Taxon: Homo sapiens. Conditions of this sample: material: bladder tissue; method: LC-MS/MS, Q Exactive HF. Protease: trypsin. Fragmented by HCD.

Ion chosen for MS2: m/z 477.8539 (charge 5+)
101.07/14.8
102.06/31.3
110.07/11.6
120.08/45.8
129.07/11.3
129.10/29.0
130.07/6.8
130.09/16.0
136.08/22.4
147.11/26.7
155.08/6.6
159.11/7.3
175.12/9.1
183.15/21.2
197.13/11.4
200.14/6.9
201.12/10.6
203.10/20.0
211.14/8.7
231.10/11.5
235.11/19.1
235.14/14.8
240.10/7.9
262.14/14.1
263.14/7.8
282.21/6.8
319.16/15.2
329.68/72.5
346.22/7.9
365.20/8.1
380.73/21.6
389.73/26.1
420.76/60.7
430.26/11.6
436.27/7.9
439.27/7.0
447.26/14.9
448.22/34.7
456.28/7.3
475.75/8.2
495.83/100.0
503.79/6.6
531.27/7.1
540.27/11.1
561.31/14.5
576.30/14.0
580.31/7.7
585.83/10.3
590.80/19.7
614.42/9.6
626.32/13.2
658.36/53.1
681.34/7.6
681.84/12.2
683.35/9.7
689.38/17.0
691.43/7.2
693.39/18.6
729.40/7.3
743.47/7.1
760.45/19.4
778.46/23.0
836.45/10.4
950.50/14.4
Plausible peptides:
  KAHVLAASVEQATENFLEKGDK 0.99
Theoretical neutral mass: 2384.2336 Da | Share of listed intensity explained: 44% | Cleavages seen: 17 of 21 | Species: Homo sapiens | Order not shown by the fragments: K1-A2, H3-V4, L5-A7
Matched peaks: {"immonium F": 120.08, "immonium E": 102.06, "y1-H2O": 129.10, "y1": 147.11, "b8^2+": 389.73, "b8": 778.46, "b8-H2O^2+": 380.73, "y10^2+": 590.80, "b8-H2O": 760.45, "y6": 689.38, "y1-NH3": 130.09, "y3": 319.16, "y4": 447.26, "immonium Q": 101.07, "y8": 950.50, "y2": 262.14, "y5": 576.30, "y11^2+": 626.32, "y12-NH3^2+": 681.84, "immonium H": 110.07, "b9-H2O^2+": 430.26, "y9^2+": 540.27, "y7": 836.45, "y8^2+": 475.75, "b4": 436.27, "b7^2+": 346.22, "y12-H2O^2+": 681.34, "b7": 691.43, "y9-H2O^2+": 531.27, "b9^2+": 439.27, "b2": 200.14, "b10^2+": 503.79}